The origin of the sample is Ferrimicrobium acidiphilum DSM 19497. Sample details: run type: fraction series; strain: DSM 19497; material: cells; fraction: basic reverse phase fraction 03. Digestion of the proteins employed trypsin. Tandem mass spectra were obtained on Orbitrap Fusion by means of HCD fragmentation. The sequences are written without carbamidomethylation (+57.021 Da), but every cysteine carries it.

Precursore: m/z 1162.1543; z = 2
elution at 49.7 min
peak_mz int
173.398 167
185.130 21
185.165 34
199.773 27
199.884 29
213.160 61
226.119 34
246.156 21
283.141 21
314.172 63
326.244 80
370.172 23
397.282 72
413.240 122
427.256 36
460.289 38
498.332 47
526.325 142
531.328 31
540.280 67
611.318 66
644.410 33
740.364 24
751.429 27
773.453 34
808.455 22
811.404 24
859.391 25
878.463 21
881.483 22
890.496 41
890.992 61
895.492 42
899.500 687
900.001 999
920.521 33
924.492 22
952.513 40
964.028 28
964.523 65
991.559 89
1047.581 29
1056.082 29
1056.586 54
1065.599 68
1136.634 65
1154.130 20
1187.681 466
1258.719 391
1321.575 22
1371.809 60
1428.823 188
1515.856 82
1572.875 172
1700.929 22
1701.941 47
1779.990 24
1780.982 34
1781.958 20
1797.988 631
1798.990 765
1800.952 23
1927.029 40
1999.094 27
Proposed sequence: VILAEPQGSGIAPVAFELATLAR
Certainty: near certain
PTMs: none; Monoisotopic mass: 2322.2947 Da; Precursor mass error: -0.3 ppm; Intensity explained: 89%; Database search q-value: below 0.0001; Protein's organism: Ferrimicrobium acidiphilum; Observed mass: 2322.294 Da; Cleavage: one end was not made by the enzyme; Order not shown by the fragments: V1-I2, P13-V14, T20-L21, A22-R23
What each peak is: 185.130 is int(LA), 185.165 is a2, 213.160 is b2, 226.119 is int(PQ), 246.156 is y2, 283.141 is int(PQG), 314.172 is int(LAE), 326.244 is b3, 370.172 is int(PQGS), 397.282 is b4, 427.256 is int(ILAE), 460.289 is y4, 498.332 is a5, 526.325 is b5, 531.328 is y5, 540.280 is int(PQGSGI), 644.410 is y6, 751.429 is b7, 773.453 is y7, 808.455 is b8, 878.463 is b9-17, 890.496 is y18-18^2, 890.992 is y18-17^2, 895.492 is b9, 899.500 is y18^2, 900.001 is y18^2 M+1, 920.521 is y8, 952.513 is b10, 964.028 is y19^2, 991.559 is y9, 1047.581 is b11-18, 1056.082 is y21^2, 1056.586 is y21^2 M+1, 1065.599 is b11, 1136.634 is b12, 1187.681 is y11, 1258.719 is y12, 1371.809 is y13, 1428.823 is y14, 1515.856 is y15, 1572.875 is y16, 1700.929 is y17, 1779.990 is y18-18, 1780.982 is y18-18 M+1, 1797.988 is y18, 1798.990 is y18 M+1, 1927.029 is y19